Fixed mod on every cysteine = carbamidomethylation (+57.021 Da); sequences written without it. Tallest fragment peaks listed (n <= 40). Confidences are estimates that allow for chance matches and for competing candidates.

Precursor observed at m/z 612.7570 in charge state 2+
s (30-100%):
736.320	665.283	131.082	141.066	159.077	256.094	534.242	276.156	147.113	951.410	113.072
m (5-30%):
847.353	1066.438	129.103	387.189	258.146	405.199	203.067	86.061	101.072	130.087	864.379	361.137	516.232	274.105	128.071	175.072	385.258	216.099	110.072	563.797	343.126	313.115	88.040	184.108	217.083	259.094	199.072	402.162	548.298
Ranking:
1) GTDSQAMEEEK, probability 0.99
Elemental formula: C47H77N13O23S | Error: +1.5 ppm | Intensity explained: 87% | Bond coverage: 9 of 10 | Source protein: Peptidyl-prolyl cis-trans isomerase FKBP5 (FKBP5, Q13451) | Organism: Homo sapiens | Order taken from the database: G1-T2
Peak assignments: 147.113 -> y1 | 276.156 -> y2 | 405.199 -> y3 | 534.242 -> y4 | 665.283 -> y5 | 736.320 -> y6 | 864.379 -> y7 | 951.410 -> y8 | 1066.438 -> y9 | 159.077 -> b2 | 274.105 -> b3 | 361.137 -> b4 | 129.103 -> y1-H2O | 130.087 -> y1-NH3 | 258.146 -> y2-H2O | 387.189 -> y3-H2O | 516.232 -> y4-H2O | 847.353 -> y7-NH3 | 141.066 -> b2-H2O | 256.094 -> b3-H2O | 343.126 -> b4-H2O | 131.082 -> a2 | 175.072 -> internal-DS-CO | 199.072 -> internal-TD-H2O | 203.067 -> internal-DS | 216.099 -> internal-SQ | 217.083 -> internal-TD | 259.094 -> internal-EE | 402.162 -> internal-DSQA | 88.040 -> D immonium | 101.072 -> Q immonium

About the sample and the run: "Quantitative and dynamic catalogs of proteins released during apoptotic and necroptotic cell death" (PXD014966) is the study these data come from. Source organism: Homo sapiens. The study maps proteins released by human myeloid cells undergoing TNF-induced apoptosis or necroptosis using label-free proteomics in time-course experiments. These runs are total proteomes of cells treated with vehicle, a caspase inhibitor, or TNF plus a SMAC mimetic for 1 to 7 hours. Recorded for this sample: time: 7 h; method: label-free. Peptides were produced with trypsin as the protease. Which fragmentation method? HCD.